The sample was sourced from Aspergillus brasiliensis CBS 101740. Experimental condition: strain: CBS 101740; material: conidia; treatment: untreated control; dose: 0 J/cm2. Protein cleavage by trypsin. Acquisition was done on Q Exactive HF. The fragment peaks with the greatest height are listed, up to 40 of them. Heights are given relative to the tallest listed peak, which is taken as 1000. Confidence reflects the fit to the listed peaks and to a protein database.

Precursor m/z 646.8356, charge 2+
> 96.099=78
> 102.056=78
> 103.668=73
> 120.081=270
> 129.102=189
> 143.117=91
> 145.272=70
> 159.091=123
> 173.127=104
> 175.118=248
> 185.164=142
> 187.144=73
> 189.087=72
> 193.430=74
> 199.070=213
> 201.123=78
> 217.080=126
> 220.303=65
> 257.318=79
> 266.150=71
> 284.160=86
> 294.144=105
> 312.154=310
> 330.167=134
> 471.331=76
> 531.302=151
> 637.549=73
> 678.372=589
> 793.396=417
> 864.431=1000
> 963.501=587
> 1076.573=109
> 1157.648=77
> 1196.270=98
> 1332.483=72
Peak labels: 175.118 is y(1) +R | 531.302 is y(4) +GLW | 678.372 is y(5) +F | 793.396 is y(6) +D | 864.431 is y(7) +A | 963.501 is y(8) +V | 1076.573 is y(9) +I | 217.080 is b(2) +ES | 330.167 is b(3) +I | 199.070 is b(2)-H2O | 312.154 is b(3)-H2O | 102.056 is a(1) | 189.087 is a(2) | 173.127 is int SI-CO | 201.123 is int SI | 120.081 is immonium F | 159.091 is immonium W
Call: ESIVADFGLWR
Probability: 0.99
Modifications: none
Formula: C60H89N15O17
Monoisotopic mass: 1291.6561 Da
Precursor mass error: +0.4 ppm
Share of listed intensity explained: 74%
Bonds covered: 7 of 10
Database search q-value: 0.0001
Protein: Pentafunctional AROM polypeptide (ASPBRDRAFT_506980, A0A1L9UP61)
Position in protein: 14-24
Species: Aspergillus brasiliensis